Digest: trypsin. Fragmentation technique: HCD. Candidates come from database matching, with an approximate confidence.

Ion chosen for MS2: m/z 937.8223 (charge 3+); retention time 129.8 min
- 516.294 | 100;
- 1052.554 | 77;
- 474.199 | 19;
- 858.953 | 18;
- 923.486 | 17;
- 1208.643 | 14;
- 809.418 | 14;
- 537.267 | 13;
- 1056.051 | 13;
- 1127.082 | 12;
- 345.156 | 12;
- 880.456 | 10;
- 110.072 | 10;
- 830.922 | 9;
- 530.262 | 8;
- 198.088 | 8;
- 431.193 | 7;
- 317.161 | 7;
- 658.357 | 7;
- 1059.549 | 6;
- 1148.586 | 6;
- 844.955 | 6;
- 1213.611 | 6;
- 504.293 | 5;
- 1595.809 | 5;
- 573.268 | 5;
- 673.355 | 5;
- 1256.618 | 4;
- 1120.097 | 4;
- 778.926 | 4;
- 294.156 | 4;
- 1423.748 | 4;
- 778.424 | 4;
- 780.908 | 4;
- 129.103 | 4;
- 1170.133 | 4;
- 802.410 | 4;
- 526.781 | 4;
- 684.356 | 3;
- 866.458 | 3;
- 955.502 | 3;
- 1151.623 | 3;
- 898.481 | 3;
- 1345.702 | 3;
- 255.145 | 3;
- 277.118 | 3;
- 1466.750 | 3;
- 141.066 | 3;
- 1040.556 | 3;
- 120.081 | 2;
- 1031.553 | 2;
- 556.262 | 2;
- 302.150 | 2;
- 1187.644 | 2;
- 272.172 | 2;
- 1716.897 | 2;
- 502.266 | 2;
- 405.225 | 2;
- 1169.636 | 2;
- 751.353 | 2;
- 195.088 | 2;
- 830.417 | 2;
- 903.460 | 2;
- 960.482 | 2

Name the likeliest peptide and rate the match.
  [Carbamyl]-PGFEVKPSELEPLHGVPGPGLDPFPR (very high)

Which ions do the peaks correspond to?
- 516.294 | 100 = y4;
- 1052.554 | 77 = y10;
- 474.199 | 19 = b4;
- 858.953 | 18 = ?;
- 923.486 | 17 = ?;
- 1208.643 | 14 = y12;
- 809.418 | 14 = ?;
- 537.267 | 13 = internal PGPGLD;
- 1056.051 | 13 = y20(2+);
- 1127.082 | 12 = ?;
- 345.156 | 12 = b3;
- 880.456 | 10 = b16(2+);
- 110.072 | 10 = Imm-H;
- 830.922 | 9 = b15(2+);
- 530.262 | 8 = ?;
- 198.088 | 8 = b2;
- 431.193 | 7 = ?;
- 317.161 | 7 = a3;
- 658.357 | 7 = ?;
- 1059.549 | 6 = ?;
- 1148.586 | 6 = b22(2+);
- 844.955 | 6 = ?;
- 1213.611 | 6 = ?;
- 504.293 | 5 = internal PLHGV;
- 1595.809 | 5 = ?;
- 573.268 | 5 = b5;
- 673.355 | 5 = y13(2+);
- 1256.618 | 4 = b11;
- 1120.097 | 4 = y21(2+);
- 778.926 | 4 = y15(2+) iso1;
- 294.156 | 4 = internal HGV;
- 1423.748 | 4 = ?;
- 778.424 | 4 = y15(2+);
- 780.908 | 4 = ?;
- 129.103 | 4 = ?;
- 1170.133 | 4 = y22(2+) iso1;
- 802.410 | 4 = b14(2+);
- 526.781 | 4 = y10(2+);
- 684.356 | 3 = ?;
- 866.458 | 3 = ?;
- 955.502 | 3 = y9;
- 1151.623 | 3 = y11;
- 898.481 | 3 = y8;
- 1345.702 | 3 = y13;
- 255.145 | 3 = y2-NH3;
- 277.118 | 3 = internal FE;
- 1466.750 | 3 = b13;
- 141.066 | 3 = b1;
- 1040.556 | 3 = ?;
- 120.081 | 2 = Imm-F;
- 1031.553 | 2 = ?;
- 556.262 | 2 = internal PSELE;
- 302.150 | 2 = ?;
- 1187.644 | 2 = ?;
- 272.172 | 2 = y2;
- 1716.897 | 2 = ?;
- 502.266 | 2 = ?;
- 405.225 | 2 = internal PLHG;
- 1169.636 | 2 = y22(2+);
- 751.353 | 2 = ?;
- 195.088 | 2 = internal HG;
- 830.417 | 2 = ?;
- 903.460 | 2 = ?;
- 960.482 | 2 = ?

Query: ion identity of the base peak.
m/z 516.294 is y4: the last 4 residues (PFPR), charge 1+.

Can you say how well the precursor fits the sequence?
The error is +2.1 ppm relative to the theoretical m/z of 937.8203.

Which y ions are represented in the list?
y2, y4, y8, y9, y10, y11, y12, y13, y15, y20, y21 and y22.